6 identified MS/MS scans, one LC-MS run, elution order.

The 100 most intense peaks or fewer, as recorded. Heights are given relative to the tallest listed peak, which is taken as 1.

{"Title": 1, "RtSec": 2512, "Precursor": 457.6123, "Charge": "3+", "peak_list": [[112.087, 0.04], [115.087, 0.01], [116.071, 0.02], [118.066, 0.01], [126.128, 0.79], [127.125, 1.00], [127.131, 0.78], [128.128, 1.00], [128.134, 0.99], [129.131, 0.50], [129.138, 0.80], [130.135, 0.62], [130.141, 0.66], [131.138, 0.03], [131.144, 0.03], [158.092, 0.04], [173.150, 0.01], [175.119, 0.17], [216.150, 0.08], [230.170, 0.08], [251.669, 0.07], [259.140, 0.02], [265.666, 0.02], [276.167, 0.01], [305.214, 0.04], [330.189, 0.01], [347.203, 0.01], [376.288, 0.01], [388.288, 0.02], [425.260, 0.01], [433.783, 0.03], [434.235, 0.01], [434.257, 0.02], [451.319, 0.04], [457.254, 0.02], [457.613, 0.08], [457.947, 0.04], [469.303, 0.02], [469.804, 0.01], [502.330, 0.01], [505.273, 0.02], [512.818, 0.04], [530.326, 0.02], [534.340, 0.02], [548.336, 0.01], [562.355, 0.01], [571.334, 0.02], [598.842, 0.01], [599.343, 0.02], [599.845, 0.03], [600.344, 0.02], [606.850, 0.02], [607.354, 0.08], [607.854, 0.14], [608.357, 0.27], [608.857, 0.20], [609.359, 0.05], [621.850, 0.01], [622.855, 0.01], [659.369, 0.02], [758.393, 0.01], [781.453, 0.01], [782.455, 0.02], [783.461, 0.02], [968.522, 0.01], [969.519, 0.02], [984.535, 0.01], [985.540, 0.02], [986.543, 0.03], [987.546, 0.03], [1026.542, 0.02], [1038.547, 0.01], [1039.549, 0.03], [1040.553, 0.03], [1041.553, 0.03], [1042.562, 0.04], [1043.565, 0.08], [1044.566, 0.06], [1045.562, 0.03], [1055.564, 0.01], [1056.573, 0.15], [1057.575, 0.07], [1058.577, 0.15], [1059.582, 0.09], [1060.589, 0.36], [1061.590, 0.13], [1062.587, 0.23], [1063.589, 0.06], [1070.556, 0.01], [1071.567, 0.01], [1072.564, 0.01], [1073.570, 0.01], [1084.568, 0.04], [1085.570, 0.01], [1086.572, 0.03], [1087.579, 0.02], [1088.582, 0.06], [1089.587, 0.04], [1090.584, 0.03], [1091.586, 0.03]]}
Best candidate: [+304.2071]-EK[+304.2071]ASATR
Posterior probability: 0.90
Runners-up: n/a
Formula: C46[13C]14H105N13[15N]4O18; Precursor error: -1.7 ppm; From protein: Damage-control phosphatase ARMT1 (ARMT1, Q9H993); Location: 241-247; Taxon: Homo sapiens; Measured neutral mass: 1369.815 Da
Interpreted peaks:
m/z 112.087: imm. R-NH3
m/z 126.128: reporter ion
m/z 127.125: reporter ion
m/z 127.131: reporter ion
m/z 128.128: reporter ion
m/z 128.134: reporter ion
m/z 129.131: reporter ion
m/z 129.138: reporter ion
m/z 130.135: reporter ion
m/z 130.141: reporter ion
m/z 131.138: reporter ion
m/z 131.144: reporter ion
m/z 158.092: y1-NH3
m/z 175.119: y1
m/z 259.140: y2-NH3
m/z 276.167: y2
m/z 305.214: tag ion
m/z 347.203: y3
m/z 433.783: b2^2
m/z 434.235: y4
m/z 434.257: b1
m/z 457.613: parent^3
m/z 457.947: parent^3 iso1
m/z 469.303: b3^2
m/z 469.804: b3^2 iso1
m/z 505.273: y5
m/z 512.818: b4^2
m/z 548.336: b5^2

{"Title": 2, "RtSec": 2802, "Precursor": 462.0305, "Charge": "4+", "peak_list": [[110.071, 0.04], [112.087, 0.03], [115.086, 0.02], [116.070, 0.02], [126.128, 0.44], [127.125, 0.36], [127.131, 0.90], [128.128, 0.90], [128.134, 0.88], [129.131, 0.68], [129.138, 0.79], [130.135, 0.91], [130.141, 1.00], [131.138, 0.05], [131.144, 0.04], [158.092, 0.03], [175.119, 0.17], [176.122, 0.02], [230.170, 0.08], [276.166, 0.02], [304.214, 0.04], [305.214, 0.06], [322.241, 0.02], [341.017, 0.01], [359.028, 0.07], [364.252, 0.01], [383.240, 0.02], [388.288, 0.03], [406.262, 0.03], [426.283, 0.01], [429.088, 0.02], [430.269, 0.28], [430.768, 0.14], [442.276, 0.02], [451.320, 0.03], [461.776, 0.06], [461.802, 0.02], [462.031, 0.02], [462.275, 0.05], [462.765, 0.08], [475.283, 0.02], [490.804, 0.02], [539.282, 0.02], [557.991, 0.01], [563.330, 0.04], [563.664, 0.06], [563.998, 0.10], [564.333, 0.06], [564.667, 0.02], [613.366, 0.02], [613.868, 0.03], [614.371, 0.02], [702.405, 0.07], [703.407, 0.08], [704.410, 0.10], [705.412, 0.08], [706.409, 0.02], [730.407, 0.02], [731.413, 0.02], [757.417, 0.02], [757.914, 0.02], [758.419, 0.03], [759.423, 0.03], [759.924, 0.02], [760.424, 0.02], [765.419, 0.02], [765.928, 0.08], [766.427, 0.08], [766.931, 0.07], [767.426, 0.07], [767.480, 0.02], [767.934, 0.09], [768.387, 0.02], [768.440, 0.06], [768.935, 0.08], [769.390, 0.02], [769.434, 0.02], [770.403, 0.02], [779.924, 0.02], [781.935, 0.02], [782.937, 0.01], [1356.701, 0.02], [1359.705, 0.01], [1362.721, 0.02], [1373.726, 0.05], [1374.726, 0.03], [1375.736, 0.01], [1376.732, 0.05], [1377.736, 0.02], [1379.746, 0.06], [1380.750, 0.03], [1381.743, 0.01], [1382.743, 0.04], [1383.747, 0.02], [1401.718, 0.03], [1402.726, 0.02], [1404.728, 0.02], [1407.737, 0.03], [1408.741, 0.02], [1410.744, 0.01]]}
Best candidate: [+304.2071]-K[+304.2071]NEEEK[+304.2071]R
Posterior probability: 0.90
Runners-up: n/a
Formula: C61[13C]21H140N16[15N]6O24; Precursor error: -0.5 ppm; From protein: Protein FAM32A (FAM32A, Q9Y421); Location: 46-52; Taxon: Homo sapiens; Measured neutral mass: 1844.093 Da
Interpreted peaks:
m/z 112.087: imm. R-NH3
m/z 126.128: reporter ion
m/z 127.125: reporter ion
m/z 127.131: reporter ion
m/z 128.128: reporter ion
m/z 128.134: reporter ion
m/z 129.131: reporter ion
m/z 129.138: reporter ion
m/z 130.135: reporter ion
m/z 130.141: reporter ion
m/z 131.138: reporter ion
m/z 131.144: reporter ion
m/z 158.092: y1-NH3
m/z 175.119: y1
m/z 176.122: y1 iso1
m/z 304.214: y2^2
m/z 305.214: tag ion
m/z 426.283: b2^2
m/z 462.031: parent^4
m/z 490.804: b3^2

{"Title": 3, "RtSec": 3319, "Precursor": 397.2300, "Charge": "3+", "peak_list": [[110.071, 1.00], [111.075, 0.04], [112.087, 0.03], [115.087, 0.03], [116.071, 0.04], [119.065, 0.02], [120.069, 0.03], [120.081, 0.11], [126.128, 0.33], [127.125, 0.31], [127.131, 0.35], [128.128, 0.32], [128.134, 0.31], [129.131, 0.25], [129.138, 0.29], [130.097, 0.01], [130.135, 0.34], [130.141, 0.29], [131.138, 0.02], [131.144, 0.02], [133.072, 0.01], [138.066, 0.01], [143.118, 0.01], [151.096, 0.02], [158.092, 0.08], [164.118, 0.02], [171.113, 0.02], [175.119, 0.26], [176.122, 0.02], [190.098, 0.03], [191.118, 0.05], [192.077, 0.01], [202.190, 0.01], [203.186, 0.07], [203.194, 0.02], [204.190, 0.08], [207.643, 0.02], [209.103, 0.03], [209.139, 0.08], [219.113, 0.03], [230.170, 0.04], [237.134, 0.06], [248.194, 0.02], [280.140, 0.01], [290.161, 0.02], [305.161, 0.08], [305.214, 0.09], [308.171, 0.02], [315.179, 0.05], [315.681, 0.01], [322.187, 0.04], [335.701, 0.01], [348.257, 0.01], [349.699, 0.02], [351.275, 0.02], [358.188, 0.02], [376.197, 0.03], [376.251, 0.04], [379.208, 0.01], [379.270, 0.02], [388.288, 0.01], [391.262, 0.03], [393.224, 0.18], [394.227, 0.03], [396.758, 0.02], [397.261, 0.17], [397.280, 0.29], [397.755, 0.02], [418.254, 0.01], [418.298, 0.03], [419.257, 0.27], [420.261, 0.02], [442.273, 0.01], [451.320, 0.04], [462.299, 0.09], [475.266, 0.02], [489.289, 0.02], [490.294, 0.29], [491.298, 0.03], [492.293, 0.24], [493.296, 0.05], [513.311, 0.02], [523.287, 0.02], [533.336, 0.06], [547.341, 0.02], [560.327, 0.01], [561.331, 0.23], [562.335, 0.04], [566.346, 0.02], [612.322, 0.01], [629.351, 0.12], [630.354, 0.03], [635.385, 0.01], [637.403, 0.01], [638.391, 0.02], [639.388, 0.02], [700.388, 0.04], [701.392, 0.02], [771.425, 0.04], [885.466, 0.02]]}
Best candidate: [+304.2071]-NAAHVAFR
Posterior probability: 0.99
Runners-up: n/a
Formula: C47[13C]7H85N15[15N]2O13; Precursor error: -0.6 ppm; From protein: Pyridine nucleotide-disulfide oxidoreductase domain-containing protein 2 (PYROXD2, Q8N2H3); Location: 569-576; Taxon: Homo sapiens; Measured neutral mass: 1188.668 Da
Interpreted peaks:
m/z 110.071: imm. H
m/z 111.075: imm. H iso1
m/z 112.087: imm. R-NH3
m/z 120.081: imm. F
m/z 126.128: reporter ion
m/z 127.125: reporter ion
m/z 127.131: reporter ion
m/z 128.128: reporter ion
m/z 128.134: reporter ion
m/z 129.131: reporter ion
m/z 129.138: reporter ion
m/z 130.135: reporter ion
m/z 130.141: reporter ion
m/z 131.138: reporter ion
m/z 131.144: reporter ion
m/z 143.118: internal VA-CO
m/z 158.092: y1-NH3
m/z 171.113: internal VA
m/z 175.119: y1
m/z 176.122: y1 iso1
m/z 191.118: internal AF-CO
m/z 209.103: internal AH
m/z 209.139: internal HV-CO
m/z 219.113: internal AF
m/z 237.134: internal HV
m/z 280.140: internal AAH
m/z 305.161: y2-NH3
m/z 305.214: tag ion
m/z 308.171: internal AHV
m/z 315.179: y5^2
m/z 315.681: y5^2 iso1
m/z 322.187: y2
m/z 349.699: b4^2
m/z 376.197: y3-NH3
m/z 379.208: internal AAHV
m/z 391.262: a1
m/z 393.224: y3
m/z 394.227: y3 iso1
m/z 419.257: b1
m/z 420.261: b1 iso1
m/z 462.299: a2
m/z 475.266: y4-NH3
m/z 490.294: b2
m/z 491.298: b2 iso1
m/z 492.293: y4
m/z 493.296: y4 iso1
m/z 533.336: a3
m/z 561.331: b3
m/z 562.335: b3 iso1
m/z 612.322: y5-NH3
m/z 629.351: y5
m/z 630.354: y5 iso1
m/z 700.388: y6
m/z 701.392: y6 iso1
m/z 771.425: y7

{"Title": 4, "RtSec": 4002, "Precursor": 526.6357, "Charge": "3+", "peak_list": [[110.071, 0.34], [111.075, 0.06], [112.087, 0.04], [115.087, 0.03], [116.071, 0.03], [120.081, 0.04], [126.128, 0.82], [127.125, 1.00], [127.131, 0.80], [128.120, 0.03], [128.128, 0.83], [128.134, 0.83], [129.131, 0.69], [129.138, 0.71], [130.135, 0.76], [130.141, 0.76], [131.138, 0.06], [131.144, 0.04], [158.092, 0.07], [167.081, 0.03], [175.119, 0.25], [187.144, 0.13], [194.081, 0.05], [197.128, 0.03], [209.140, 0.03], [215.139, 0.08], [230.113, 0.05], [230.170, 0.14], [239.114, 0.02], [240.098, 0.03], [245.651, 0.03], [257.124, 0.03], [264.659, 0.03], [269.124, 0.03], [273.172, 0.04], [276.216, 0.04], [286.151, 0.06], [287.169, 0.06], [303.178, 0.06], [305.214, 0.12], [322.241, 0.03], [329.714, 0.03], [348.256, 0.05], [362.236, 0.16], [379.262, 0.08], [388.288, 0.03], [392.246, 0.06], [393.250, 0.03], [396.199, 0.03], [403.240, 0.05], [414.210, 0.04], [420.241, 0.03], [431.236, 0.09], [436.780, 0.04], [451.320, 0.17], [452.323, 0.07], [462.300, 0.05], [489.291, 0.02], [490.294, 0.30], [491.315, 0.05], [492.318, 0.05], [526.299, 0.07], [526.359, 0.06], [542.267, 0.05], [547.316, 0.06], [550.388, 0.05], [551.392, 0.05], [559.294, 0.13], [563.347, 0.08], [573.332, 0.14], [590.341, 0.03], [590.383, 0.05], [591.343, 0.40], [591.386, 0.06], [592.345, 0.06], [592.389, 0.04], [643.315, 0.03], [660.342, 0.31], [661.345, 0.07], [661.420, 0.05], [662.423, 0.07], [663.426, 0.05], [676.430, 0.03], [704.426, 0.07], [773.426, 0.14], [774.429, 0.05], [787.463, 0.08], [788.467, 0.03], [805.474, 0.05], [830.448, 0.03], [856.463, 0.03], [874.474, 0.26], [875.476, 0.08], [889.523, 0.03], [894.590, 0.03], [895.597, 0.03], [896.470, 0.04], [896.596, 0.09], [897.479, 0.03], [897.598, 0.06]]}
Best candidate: [+304.2071]-GQTLTLTQQQR
Posterior probability: 0.99
Runners-up: n/a
Formula: C60[13C]7H117N19[15N]2O22; Precursor error: -0.3 ppm; From protein: Calcium-transporting ATPase type 2C member 1 (ATP2C1, P98194); Location: 497-507; Taxon: Homo sapiens; Measured neutral mass: 1576.885 Da
Interpreted peaks:
m/z 112.087: imm. R-NH3
m/z 126.128: reporter ion
m/z 127.125: reporter ion
m/z 127.131: reporter ion
m/z 128.128: reporter ion
m/z 128.134: reporter ion
m/z 129.131: reporter ion
m/z 129.138: reporter ion
m/z 130.135: reporter ion
m/z 130.141: reporter ion
m/z 131.138: reporter ion
m/z 131.144: reporter ion
m/z 158.092: y1-NH3
m/z 175.119: y1
m/z 187.144: internal TL-CO
m/z 197.128: internal TL-H2O
m/z 215.139: internal TL
m/z 230.113: internal QT
m/z 257.124: internal QQ
m/z 286.151: y2-NH3
m/z 303.178: y2
m/z 305.214: tag ion
m/z 362.236: b1
m/z 414.210: y3-NH3
m/z 431.236: y3
m/z 462.300: a2
m/z 490.294: b2
m/z 542.267: y4-NH3
m/z 559.294: y4
m/z 563.347: a3
m/z 573.332: b3-H2O
m/z 591.343: b3
m/z 592.345: b3 iso1
m/z 643.315: y5-NH3
m/z 660.342: y5
m/z 661.345: y5 iso1
m/z 676.430: a4
m/z 704.426: b4
m/z 773.426: y6
m/z 774.429: y6 iso1
m/z 787.463: b5-H2O
m/z 788.467: b5-H2O iso1
m/z 805.474: b5
m/z 856.463: y7-H2O
m/z 874.474: y7
m/z 875.476: y7 iso1

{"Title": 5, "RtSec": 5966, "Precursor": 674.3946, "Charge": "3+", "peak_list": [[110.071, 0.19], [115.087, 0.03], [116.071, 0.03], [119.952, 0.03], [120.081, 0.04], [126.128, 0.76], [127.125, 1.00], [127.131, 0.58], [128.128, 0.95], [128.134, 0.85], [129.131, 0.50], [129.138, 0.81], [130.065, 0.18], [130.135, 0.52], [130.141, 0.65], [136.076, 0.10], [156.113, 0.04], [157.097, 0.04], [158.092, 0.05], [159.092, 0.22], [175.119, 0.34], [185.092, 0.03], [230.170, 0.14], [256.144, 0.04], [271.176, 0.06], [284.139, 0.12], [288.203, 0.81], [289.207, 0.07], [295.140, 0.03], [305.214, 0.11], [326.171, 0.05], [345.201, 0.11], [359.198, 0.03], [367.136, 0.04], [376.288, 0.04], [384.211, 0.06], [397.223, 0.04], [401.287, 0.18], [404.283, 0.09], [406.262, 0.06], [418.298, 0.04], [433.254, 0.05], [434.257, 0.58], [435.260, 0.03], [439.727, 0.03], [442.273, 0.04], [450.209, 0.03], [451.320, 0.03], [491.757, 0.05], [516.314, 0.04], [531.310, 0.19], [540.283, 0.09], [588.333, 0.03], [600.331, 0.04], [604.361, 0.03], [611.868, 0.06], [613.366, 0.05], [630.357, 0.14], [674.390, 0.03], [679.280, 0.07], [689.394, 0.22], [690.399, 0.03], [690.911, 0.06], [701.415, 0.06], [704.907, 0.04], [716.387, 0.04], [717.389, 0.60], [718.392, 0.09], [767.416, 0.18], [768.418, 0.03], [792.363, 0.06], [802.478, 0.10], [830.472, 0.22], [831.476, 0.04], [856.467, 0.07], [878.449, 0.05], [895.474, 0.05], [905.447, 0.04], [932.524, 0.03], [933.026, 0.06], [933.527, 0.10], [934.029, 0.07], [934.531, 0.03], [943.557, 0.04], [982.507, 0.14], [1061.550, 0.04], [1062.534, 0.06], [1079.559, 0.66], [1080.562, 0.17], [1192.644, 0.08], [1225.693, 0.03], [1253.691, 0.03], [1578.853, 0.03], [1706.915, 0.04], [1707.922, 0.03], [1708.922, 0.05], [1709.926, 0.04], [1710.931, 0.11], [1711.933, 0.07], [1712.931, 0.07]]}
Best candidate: [+304.2071]-VAEK[+304.2071]EGWPLDIR
Posterior probability: 0.99
Runners-up: n/a
Formula: C80[13C]14H151N19[15N]4O25; Precursor error: +0.8 ppm; From protein: Aconitate hydratase, mitochondrial (ACO2, Q99798); Location: 367-378; Taxon: Homo sapiens; Measured neutral mass: 2020.162 Da
Interpreted peaks:
m/z 126.128: reporter ion
m/z 127.125: reporter ion
m/z 127.131: reporter ion
m/z 128.128: reporter ion
m/z 128.134: reporter ion
m/z 129.131: reporter ion
m/z 129.138: reporter ion
m/z 130.135: reporter ion
m/z 130.141: reporter ion
m/z 158.092: y1-NH3
m/z 159.092: imm. W
m/z 175.119: y1
m/z 271.176: y2-NH3
m/z 288.203: y2
m/z 289.207: y2 iso1
m/z 305.214: tag ion
m/z 326.171: internal PLD
m/z 376.288: a1
m/z 397.223: internal WPL
m/z 404.283: b1
m/z 516.314: y4
m/z 604.361: b3
m/z 611.868: b6^2
m/z 613.366: y5
m/z 674.390: parent^3
m/z 704.907: b7^2
m/z 856.467: y7
Likely co-fragmented peptide: [+304.2071]-EPWLLPSQHNDIIR/3 at m/z 674.71, with y3 401.287, b2 531.310, y5 630.357, b3 717.389, y6 767.416, b4 830.472, y7 895.474, b5 943.557, y8 982.507, y9 1079.559, y10 1192.644

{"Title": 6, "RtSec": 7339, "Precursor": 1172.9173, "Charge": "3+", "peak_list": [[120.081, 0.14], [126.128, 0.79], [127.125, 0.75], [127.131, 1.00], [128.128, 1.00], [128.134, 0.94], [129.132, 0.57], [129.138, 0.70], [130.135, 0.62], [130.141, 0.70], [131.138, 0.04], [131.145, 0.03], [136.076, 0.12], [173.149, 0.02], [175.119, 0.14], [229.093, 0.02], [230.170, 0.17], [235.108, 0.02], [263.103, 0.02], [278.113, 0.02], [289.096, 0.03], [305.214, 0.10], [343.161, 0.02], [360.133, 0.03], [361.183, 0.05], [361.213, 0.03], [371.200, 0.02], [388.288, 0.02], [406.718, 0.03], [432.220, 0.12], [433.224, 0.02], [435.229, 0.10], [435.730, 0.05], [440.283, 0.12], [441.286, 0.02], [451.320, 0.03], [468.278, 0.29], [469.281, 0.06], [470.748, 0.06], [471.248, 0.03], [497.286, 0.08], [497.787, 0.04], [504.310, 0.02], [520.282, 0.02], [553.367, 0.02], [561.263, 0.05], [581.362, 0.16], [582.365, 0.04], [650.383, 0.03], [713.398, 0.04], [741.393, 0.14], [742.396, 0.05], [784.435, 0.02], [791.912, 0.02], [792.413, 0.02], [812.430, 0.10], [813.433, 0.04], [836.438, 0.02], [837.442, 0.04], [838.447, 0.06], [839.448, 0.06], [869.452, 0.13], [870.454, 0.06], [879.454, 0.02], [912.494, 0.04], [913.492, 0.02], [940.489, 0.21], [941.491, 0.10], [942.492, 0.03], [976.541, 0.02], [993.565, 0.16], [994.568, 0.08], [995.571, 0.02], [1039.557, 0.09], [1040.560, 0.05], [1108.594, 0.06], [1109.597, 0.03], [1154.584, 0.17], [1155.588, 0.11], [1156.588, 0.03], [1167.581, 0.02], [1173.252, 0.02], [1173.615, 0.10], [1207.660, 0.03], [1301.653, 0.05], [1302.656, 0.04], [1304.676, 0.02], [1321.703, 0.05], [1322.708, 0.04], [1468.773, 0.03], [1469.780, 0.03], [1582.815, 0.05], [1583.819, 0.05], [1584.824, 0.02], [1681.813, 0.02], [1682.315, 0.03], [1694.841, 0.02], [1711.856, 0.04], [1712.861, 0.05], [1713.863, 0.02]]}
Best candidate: [+304.2071]-YLC[+57.0215]AGAVDFYNNLENFNVDK[+304.2071]EAGER
Posterior probability: 0.99
Runners-up: n/a
Formula: C143[13C]14H236N36[15N]4O49S; Precursor error: +0.7 ppm; From protein: Glycogen [starch] synthase, muscle (GYS1, P13807); Location: 212-236; Taxon: Homo sapiens; Measured neutral mass: 3515.730 Da
Interpreted peaks:
m/z 120.081: imm. F
m/z 126.128: reporter ion
m/z 127.125: reporter ion
m/z 127.131: reporter ion
m/z 128.128: reporter ion
m/z 128.134: reporter ion
m/z 129.132: reporter ion
m/z 129.138: reporter ion
m/z 130.135: reporter ion
m/z 130.141: reporter ion
m/z 131.138: reporter ion
m/z 131.145: reporter ion
m/z 136.076: imm. Y
m/z 175.119: y1
m/z 229.093: internal NN
m/z 235.108: internal DF-CO
m/z 263.103: internal DF
m/z 278.113: internal YN
m/z 289.096: internal C[+57.0215]AG
m/z 305.214: tag ion
m/z 343.161: internal GAVD
m/z 360.133: internal C[+57.0215]AGA
m/z 361.183: y3
m/z 432.220: y4
m/z 433.224: y4 iso1
m/z 440.283: a1
m/z 441.286: a1 iso1
m/z 468.278: b1
m/z 469.281: b1 iso1
m/z 497.286: y6^2
m/z 497.787: y6^2 iso1
m/z 553.367: a2
m/z 561.263: y5
m/z 581.362: b2
m/z 582.365: b2 iso1
m/z 713.398: a3
m/z 741.393: b3
m/z 742.396: b3 iso1
m/z 784.435: a4
m/z 791.912: y11^2
m/z 792.413: y11^2 iso1
m/z 812.430: b4
m/z 813.433: b4 iso1
m/z 869.452: b5
m/z 870.454: b5 iso1
m/z 912.494: a6
m/z 913.492: a6 iso1
m/z 940.489: b6
m/z 941.491: b6 iso1
m/z 942.492: b6 iso2
m/z 976.541: y6-NH3
m/z 993.565: y6
m/z 994.568: y6 iso1
m/z 995.571: y6 iso2
m/z 1039.557: b7
m/z 1040.560: b7 iso1
m/z 1108.594: y7
m/z 1109.597: y7 iso1
m/z 1154.584: b8
m/z 1155.588: b8 iso1
m/z 1156.588: b8 iso2
m/z 1207.660: y8
m/z 1301.653: b9
m/z 1302.656: b9 iso1
m/z 1304.676: y9-NH3
m/z 1321.703: y9
m/z 1322.708: y9 iso1
m/z 1468.773: y10
m/z 1469.780: y10 iso1
m/z 1582.815: y11
m/z 1583.819: y11 iso1
m/z 1584.824: y11 iso2
m/z 1694.841: y12-NH3
m/z 1711.856: y12
m/z 1712.861: y12 iso1
m/z 1713.863: y12 iso2

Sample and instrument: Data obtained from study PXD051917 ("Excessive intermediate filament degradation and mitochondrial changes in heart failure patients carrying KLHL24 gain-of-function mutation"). Biological source: Homo sapiens. Cardiomyocytes were lysed in SDS, reduced, alkylated, digested with trypsin, labelled with TMTpro, pooled and split into 20 high-pH fractions. FFPE heart tissue was digested label-free. Both were run on nanoLC C18 with Orbitrap Exploris 480 DDA. The peptides result from digestion with trypsin. Note that the data were acquired on Orbitrap Exploris 480 with HCD fragmentation.